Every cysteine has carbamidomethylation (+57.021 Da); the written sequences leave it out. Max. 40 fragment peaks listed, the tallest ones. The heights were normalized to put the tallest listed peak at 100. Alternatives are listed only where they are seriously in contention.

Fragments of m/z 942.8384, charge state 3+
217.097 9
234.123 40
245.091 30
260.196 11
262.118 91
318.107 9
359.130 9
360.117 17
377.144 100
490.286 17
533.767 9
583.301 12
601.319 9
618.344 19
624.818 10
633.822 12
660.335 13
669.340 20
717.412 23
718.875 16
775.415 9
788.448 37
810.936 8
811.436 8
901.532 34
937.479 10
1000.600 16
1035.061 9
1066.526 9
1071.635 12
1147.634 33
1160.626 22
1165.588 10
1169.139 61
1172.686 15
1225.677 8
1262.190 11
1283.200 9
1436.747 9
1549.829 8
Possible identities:
1. NFDIPK[Carbamyl]SVRPNDEVTAVLAVQTELK - 0.90
Modified residues: carbamylation on K6
Formula: C124H204N34O41
Calculated mass: 2825.4923 Da
Bonds covered: 13 of 24
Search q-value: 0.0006
Source protein: Prolactin-inducible protein (PIP, P12273)
Organism: Homo sapiens
Observed mass: 2825.493 Da
Marked peaks: 234.123 = a2, 245.091 = b2-NH3, 260.196 = y2, 262.118 = b2, 359.130 = b3-H2O, 360.117 = b3-NH3, 377.144 = b3, 490.286 = y4, 601.319 = y5-NH3, 618.344 = y5, 717.412 = y6, 788.448 = y7, 901.532 = y8, 1000.600 = y9, 1035.061 = y19++, 1071.635 = y10, 1160.626 = y21-NH3++, 1169.139 = y21++, 1172.686 = y11, 1225.677 = y22++, 1283.200 = y23++

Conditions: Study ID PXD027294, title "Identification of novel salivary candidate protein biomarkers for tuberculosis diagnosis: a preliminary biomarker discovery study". Derived from Homo sapiens. Sample conditions: material: saliva. Digestion protease: trypsin. MS instrument: Q Exactive | fragmentation: HCD.